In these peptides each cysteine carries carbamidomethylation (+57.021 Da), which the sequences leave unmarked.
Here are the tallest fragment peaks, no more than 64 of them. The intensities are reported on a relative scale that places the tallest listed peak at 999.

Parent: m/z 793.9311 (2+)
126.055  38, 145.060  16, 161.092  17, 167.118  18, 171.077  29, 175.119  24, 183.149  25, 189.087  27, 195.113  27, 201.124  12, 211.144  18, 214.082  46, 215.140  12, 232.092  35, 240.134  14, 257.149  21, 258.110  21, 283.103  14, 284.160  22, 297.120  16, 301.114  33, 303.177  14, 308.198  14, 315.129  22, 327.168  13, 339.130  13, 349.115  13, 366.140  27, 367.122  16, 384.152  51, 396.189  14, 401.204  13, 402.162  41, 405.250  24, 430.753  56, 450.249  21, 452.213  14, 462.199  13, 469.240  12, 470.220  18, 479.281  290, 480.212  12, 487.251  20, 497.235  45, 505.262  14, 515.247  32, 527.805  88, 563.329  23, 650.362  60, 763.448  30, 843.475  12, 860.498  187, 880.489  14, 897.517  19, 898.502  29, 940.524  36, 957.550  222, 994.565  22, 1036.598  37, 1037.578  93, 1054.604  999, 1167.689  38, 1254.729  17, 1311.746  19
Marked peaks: [(145.060, "internal-SG"), (161.092, "a2"), (167.118, "internal-PP-CO"), (171.077, "b2-H2O"), (175.119, "y1"), (183.149, "internal-LP-CO"), (189.087, "b2"), (195.113, "internal-PP"), (201.124, "internal-SL"), (211.144, "internal-LP"), (214.082, "internal-SSG-H2O"), (232.092, "internal-SSG"), (258.110, "b3-H2O"), (303.177, "y3"), (308.198, "internal-LPP"), (315.129, "b4-H2O"), (402.162, "b5-H2O"), (405.250, "internal-LPPP"), (430.753, "y8++"), (450.249, "y4"), (479.281, "y9++"), (515.247, "b6-H2O"), (527.805, "y10++"), (563.329, "y5"), (650.362, "y6"), (763.448, "y7"), (843.475, "y8-NH3"), (860.498, "y8"), (940.524, "y9-NH3"), (957.550, "y9"), (1036.598, "y10-H2O"), (1037.578, "y10-NH3"), (1054.604, "y10"), (1167.689, "y11"), (1254.729, "y12"), (1311.746, "y13")]
Leading candidate: TSSGSLPPPLSLFGAR
How sure: very high
Mods: none; Chemical formula: C71H115N19O22; Precursor mass error: +0.8 ppm; Matched intensity: 83%; Backbone bonds with an ion: 13 of 15; Neutral mass: 1585.848 Da

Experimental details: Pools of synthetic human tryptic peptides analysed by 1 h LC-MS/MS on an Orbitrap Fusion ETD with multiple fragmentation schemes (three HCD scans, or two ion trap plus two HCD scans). Sample conditions: run type: standard. Fragmented by HCD. The peptides are synthetic standards.